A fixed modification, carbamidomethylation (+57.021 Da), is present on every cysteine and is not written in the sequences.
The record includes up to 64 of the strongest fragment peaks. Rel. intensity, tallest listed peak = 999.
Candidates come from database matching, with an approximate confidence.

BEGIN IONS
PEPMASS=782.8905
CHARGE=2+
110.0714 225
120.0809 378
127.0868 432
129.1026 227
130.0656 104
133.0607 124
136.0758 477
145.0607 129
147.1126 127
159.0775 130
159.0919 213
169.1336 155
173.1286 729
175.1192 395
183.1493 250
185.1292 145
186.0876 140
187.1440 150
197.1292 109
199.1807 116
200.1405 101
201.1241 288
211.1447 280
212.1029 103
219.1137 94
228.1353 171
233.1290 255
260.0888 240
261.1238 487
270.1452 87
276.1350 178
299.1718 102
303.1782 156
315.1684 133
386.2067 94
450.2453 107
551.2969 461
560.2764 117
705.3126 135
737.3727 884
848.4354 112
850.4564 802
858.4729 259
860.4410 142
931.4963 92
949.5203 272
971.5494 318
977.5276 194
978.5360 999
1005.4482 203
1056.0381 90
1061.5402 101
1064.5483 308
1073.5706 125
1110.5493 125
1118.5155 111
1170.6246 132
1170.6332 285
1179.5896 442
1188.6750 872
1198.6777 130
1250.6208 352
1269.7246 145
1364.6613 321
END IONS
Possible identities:
1. SLNADDVLWTFQR | 99%
Modifications: none | Formula: C70H105N19O22 | Calculated monoisotopic mass: 1563.7682 Da | Precursor error: -1.1 ppm | Share of listed intensity explained: 40% | Bond coverage: 11 of 12 | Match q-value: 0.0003 | Source protein: Di/tripeptide-binding protein 4 (dppA4, A0A0H2ZGV7) | Protein positions: 109-121 | Organism: Pseudomonas aeruginosa | Order not fixed by the main ion series: S1-L2
Ion assignments: 120.0809 [F immonium]; 159.0919 [W immonium]; 173.1286 [a2]; 175.1192 [y1]; 201.1241 [b2]; 299.1718 [int LNA]; 303.1782 [y2]; 315.1684 [b3]; 386.2067 [b4]; 450.2453 [y3]; 551.2969 [y4]; 737.3727 [y5]; 850.4564 [y6]; 949.5203 [y7]; 1064.5483 [y8]; 1179.5896 [y9]; 1250.6208 [y10]; 1364.6613 [y11]

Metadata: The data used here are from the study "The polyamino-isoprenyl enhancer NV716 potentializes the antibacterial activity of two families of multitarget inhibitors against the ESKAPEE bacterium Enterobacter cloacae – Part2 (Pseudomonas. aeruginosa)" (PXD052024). This one is from Pseudomonas aeruginosa BWHPSA046. Sample details: strain: PAO1; material: total cell lysate; extract: streptavidin enrichment of desthiobiotin-clicked proteins. The digest was prepared with trypsin. Measurements were performed with Q Exactive Plus as the instrument. Fragment peaks have been charge-reduced to 1+ wherever their charge could be determined.